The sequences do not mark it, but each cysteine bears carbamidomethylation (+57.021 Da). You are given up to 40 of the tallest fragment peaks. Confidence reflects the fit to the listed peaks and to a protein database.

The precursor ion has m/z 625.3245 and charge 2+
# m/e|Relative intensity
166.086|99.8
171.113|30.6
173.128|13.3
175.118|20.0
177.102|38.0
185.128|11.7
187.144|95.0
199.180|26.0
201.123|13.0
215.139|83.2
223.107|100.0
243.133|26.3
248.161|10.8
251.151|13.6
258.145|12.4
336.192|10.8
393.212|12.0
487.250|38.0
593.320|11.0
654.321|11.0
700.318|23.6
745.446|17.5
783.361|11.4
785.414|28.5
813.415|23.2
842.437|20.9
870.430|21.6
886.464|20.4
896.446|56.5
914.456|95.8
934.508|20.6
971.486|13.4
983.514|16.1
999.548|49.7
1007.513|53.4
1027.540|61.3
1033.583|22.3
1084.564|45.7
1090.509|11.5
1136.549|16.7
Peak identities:
mz,ion
223.11,y2
166.09,y1
914.46,b8
215.14,a2
1027.54,b9
896.45,b8-H2O
1007.51,y9
999.55,a9
1084.56,b10
171.11,LG internal
785.41,a7
243.13,b2
700.32,b6
813.42,b7
886.46,a8
1136.55,y10
336.19,y3
Suggested sequence: LEGERDITLGF
Posterior probability: 99%
Elemental formula: C55H88N14O19
Mass error: -0.5 ppm
Matched intensity: 63%
Measured neutral mass: 1248.634 Da
Termini: one end was not made by the enzyme
Order not fixed by the main ion series: G3-D6

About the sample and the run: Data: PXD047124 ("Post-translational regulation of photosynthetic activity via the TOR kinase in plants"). The sample under study is from Nicotiana benthamiana. Conditions of this sample: material: leaf; treatment: biotin labelling; time: 2 h; extract: streptavidin enrichment of biotinylated proteins. The protease here was trypsin. Run on Q Exactive, fragmented with HCD.